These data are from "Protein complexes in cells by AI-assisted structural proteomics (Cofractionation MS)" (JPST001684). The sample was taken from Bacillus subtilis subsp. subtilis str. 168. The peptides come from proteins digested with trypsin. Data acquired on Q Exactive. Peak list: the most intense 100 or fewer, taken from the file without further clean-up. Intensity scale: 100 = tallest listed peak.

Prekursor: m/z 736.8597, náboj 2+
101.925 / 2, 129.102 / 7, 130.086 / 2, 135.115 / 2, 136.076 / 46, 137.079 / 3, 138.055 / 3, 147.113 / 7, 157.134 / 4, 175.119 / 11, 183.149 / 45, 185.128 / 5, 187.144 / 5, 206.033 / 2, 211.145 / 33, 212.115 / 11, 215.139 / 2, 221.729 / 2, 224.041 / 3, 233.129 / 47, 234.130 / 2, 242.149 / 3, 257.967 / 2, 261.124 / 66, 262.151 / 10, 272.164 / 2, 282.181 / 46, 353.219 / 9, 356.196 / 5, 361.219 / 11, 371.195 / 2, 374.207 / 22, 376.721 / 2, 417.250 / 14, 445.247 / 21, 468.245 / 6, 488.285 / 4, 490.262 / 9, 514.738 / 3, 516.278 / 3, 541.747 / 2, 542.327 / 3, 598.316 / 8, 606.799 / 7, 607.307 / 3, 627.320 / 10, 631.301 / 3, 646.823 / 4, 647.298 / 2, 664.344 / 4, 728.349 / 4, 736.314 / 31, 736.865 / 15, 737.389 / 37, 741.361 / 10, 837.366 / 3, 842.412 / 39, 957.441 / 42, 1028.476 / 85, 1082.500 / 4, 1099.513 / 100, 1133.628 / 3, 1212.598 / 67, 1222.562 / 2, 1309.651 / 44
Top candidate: YPLAADTNHEVSR
Est. probability: 99%
Molecular formula: C63H97N19O22
Bonds covered: 12 of 12
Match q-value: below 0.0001
Taxon: Bacillus subtilis
Fragment assignments: 175.119 -> y1 +R | 262.151 -> y2 +S | 361.219 -> y3 +V | 490.262 -> y4 +E | 627.320 -> y5 +H | 741.361 -> y6 +N | 842.412 -> y7 +T | 957.441 -> y8 +D | 1028.476 -> y9 +A | 514.738 -> y9^2 | 1099.513 -> y10 +A | 1212.598 -> y11 +L | 606.799 -> y11^2 | 1309.651 -> y12 +P | 261.124 -> b2 +YP | 374.207 -> b3 +L | 445.247 -> b4 +A | 516.278 -> b5 +A | 541.747 -> y10-NH3^2 | 356.196 -> b3-H2O | 233.129 -> a2 | 417.250 -> a4 | 488.285 -> a5 | 728.349 -> p-NH3^2 | 736.865 -> p^2 | 157.134 -> internal LA-CO | 183.149 -> internal PL-CO | 185.128 -> internal LA | 211.145 -> internal PL | 282.181 -> internal PLA | 353.219 -> internal PLAA | 371.195 -> internal LAAD | 468.245 -> internal PLAAD | 136.076 -> imm Y | 137.079 -> imm Y iso1 | 234.130 -> a2 iso1